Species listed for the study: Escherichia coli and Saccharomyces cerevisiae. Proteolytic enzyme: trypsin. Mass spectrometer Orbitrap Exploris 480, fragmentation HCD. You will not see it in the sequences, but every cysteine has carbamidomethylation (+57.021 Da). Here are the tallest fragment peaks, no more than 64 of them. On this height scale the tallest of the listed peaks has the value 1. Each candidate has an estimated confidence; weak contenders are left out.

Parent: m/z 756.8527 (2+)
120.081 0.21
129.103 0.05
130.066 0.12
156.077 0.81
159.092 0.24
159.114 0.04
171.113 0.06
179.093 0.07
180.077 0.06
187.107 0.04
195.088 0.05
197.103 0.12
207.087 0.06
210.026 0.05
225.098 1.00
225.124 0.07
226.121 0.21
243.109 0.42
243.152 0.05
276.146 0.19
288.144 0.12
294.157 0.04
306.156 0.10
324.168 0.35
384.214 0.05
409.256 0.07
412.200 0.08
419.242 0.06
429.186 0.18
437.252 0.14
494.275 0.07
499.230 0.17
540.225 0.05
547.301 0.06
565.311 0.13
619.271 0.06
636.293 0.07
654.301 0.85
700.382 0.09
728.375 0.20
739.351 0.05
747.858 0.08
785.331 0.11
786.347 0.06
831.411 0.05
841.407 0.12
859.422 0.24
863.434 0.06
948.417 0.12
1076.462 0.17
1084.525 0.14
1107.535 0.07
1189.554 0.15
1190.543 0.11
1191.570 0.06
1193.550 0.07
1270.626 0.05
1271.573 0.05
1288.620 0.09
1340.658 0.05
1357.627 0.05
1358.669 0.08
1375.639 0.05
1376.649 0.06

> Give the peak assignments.
225.10,b2
654.30,y5
156.08,y1
243.11,y2
324.17,b3
859.42,b8
159.09,imm. W
226.12,internal PQ
728.38,b7
429.19,y3
499.23,internal PQWS
1076.46,y9
1189.55,y10
1084.53,b10
437.25,b4
565.31,b6
197.10,a2
948.42,y7
841.41,b8-H2O
785.33,y6
306.16,b3-H2O
1288.62,y11
700.38,a7
747.86,parent-H2O++
412.20,internal PQW
409.26,a4
494.28,b5
636.29,y5-H2O
547.30,b6-H2O
207.09,b2-H2O
419.24,b4-H2O
171.11,internal LG
1376.65,y12 iso1
1375.64,y12
540.23,y4-NH3
1270.63,b11
1271.57,y11-NH3
1357.63,b12
187.11,internal SV
159.11,internal SV-CO

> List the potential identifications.
HSVLGAYMPQWSH 99%

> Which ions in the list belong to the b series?
b2, b3, b4, b5, b6, b7, b8, b10, b11 and b12.

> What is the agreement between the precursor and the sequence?
-4.7 ppm, based on a calculated m/z of 756.8563.